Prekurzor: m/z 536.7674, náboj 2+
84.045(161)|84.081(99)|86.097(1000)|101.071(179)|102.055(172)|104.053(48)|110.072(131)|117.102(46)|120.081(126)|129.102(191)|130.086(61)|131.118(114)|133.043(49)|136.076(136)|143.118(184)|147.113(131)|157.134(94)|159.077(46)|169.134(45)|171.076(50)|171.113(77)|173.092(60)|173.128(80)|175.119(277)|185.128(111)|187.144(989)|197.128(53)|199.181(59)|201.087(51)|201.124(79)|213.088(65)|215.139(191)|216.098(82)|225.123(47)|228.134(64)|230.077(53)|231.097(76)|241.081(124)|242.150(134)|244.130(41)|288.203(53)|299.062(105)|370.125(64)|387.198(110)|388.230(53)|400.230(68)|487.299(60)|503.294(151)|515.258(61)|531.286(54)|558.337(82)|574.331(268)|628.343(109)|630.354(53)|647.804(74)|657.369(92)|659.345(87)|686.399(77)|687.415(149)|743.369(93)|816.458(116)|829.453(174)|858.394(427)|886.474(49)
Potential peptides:
  TIDDLQPDR, probability 99%
Theoretical neutral mass: 1071.5197 Da; Mass error: +0.6 ppm; Share of listed intensity explained: 43%; Neutral mass: 1071.520 Da; Stretches of unproven order: T1-I2, P7-D8
Identified fragments: 84.045 imm(Q-NH3), 86.097 imm(L/I), 101.071 imm(Q), 175.119 y1, 187.144 a2, 197.128 b2-H2O, 215.139 b2, 387.198 y3, 515.258 y4, 628.343 y5, 743.369 y6, 858.394 y7
Further peaks fit a co-eluting peptide: LAAEQAVAAAR (2+), giving 185.128 b2, 388.230 y4, 487.299 y5, 558.337 y6, 686.399 y7, 886.474 y9

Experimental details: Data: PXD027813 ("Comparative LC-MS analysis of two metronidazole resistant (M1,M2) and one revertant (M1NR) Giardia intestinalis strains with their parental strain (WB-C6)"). The material is from Giardia lamblia ATCC 50803. Sample details: material: trophozoite cells; medium: TYI-S-33; strain: WB-C6; genotype: parental, metronidazole sensitive. Protease: trypsin. These are HCD spectra acquired on Q Exactive Plus.